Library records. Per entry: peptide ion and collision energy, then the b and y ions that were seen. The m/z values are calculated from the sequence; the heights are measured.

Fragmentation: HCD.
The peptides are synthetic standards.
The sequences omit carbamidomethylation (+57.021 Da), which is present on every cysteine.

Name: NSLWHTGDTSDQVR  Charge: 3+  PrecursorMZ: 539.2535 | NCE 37
(175.1190, 49) <y_1>
(202.0822, 27) <b_2>
(274.1874, 18) <y_2>
(315.1663, 13) <b_3>
(402.2459, 90) <y_3>
(501.2456, 3) <b_4>
(517.2729, 69) <y_4>
(558.2574, 47) <y_10++>
(604.3049, 72) <y_5>
(651.2971, 10) <y_11++>
(705.3526, 62) <y_6>
(751.3552, 3) <y_13++>
(820.3795, 18) <y_7>
(877.4010, 67) <y_8>
(978.4487, 100) <y_9>
(1115.5076, 19) <y_10>

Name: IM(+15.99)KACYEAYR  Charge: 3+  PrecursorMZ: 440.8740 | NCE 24
(175.1190, 5) <y_1>
(261.1267, 2) <b_2>
(310.6484, 2) <b_5++>
(338.1823, 8) <y_2>
(351.1663, 2) <y_5++>
(392.1800, 3) <b_6++>
(409.2194, 34) <y_3>
(431.1816, 2) <y_6++>
(456.7013, 4) <b_7++>
(530.7477, 34) <y_8++>
(538.2620, 24) <y_4>
(604.2654, 100) <y_9++>
(620.2895, 2) <b_5>
(701.3253, 11) <y_5>
(861.3560, 7) <y_6>
(932.3931, 12) <y_7>

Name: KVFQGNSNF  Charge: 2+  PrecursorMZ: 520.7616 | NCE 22
(166.0863, 82) <y_1>
(228.1707, 18) <b_2>
(280.1292, 24) <y_2>
(367.1612, 12) <y_3>
(375.2391, 33) <b_3>
(381.2007, 9) <b_7++>
(438.2221, 13) <b_8++>
(538.2256, 22) <y_5>
(560.3191, 4) <b_5>
(666.2842, 20) <y_6>
(674.3621, 31) <b_6>
(761.3940, 35) <b_7>
(813.3526, 16) <y_7>
(875.4370, 100) <b_8>

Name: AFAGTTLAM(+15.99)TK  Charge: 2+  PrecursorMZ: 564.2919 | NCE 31
(147.1128, 2) <y_1>
(219.1128, 100) <b_2>
(248.1605, 6) <y_2>
(290.1499, 17) <b_3>
(340.6860, 1) <y_6++>
(347.1714, 5) <b_4>
(391.2098, 1) <y_7++>
(395.1959, 12) <y_3>
(448.2191, 3) <b_5>
(466.2330, 26) <y_4>
(528.7733, 2) <y_10++>
(579.3171, 21) <y_5>
(662.3508, 3) <b_7>
(680.3647, 32) <y_6>
(781.4124, 17) <y_7>
(838.4339, 63) <y_8>
(909.4710, 86) <y_9>

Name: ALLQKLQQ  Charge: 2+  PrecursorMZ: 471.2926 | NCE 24
(147.0764, 22) <y_1>
(185.1284, 54) <b_2>
(275.1350, 5) <y_2>
(298.2125, 12) <b_3>
(322.6899, 1) <y_5++>
(379.2320, 68) <y_6++>
(388.2191, 3) <y_3>
(426.2711, 4) <b_4>
(435.7740, 7) <y_7++>
(516.3140, 24) <y_4>
(554.3661, 2) <b_5>
(644.3726, 62) <y_5>
(667.4501, 9) <b_6>
(757.4567, 100) <y_6>
(795.5087, 21) <b_7>

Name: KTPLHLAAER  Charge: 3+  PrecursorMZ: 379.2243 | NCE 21
(175.1190, 5) <y_1>
(230.1499, 4) <b_2>
(280.1635, 7) <y_5++>
(289.1765, 19) <b_5++>
(304.1616, 1) <y_2>
(345.7185, 9) <b_6++>
(348.6930, 24) <y_6++>
(375.1987, 16) <y_3>
(381.2371, 4) <b_7++>
(405.2350, 7) <y_7++>
(440.2867, 5) <b_4>
(446.2358, 51) <y_4>
(453.7614, 100) <y_8++>
(481.2769, 1) <b_9++>
(504.2853, 66) <y_9++>
(559.3198, 33) <y_5>
(577.3456, 11) <b_5>
(696.3787, 8) <y_6>
(809.4628, 2) <y_7>

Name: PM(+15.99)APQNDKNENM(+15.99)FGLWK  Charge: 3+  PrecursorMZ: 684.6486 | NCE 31
(147.1128, 26) <y_1>
(245.0954, 100) <b_2>
(316.1326, 61) <b_3>
(333.1921, 55) <y_2>
(446.2762, 7) <y_3>
(503.2976, 20) <y_4>
(506.7295, 9) <b_9++>
(541.2439, 15) <b_5>
(571.2507, 8) <b_10++>
(628.2722, 7) <b_11++>
(641.8161, 7) <y_10++>
(650.3661, 19) <y_5>
(655.2868, 8) <b_6>
(699.3295, 2) <y_11++>
(701.7899, 4) <b_12++>
(756.3510, 8) <y_12++>
(770.3138, 21) <b_7>
(797.4014, 10) <y_6>
(803.8348, 6) <b_14++>
(820.3803, 8) <y_13++>
(860.3769, 21) <b_15++>
(868.9067, 95) <y_14++>
(898.4088, 8) <b_8>
(904.4252, 62) <y_15++>
(911.4444, 17) <y_7>
(977.9429, 16) <y_16++>
(1040.4869, 13) <y_8>
(1154.5299, 23) <y_9>
(1282.6249, 3) <y_10>
(1397.6519, 2) <y_11>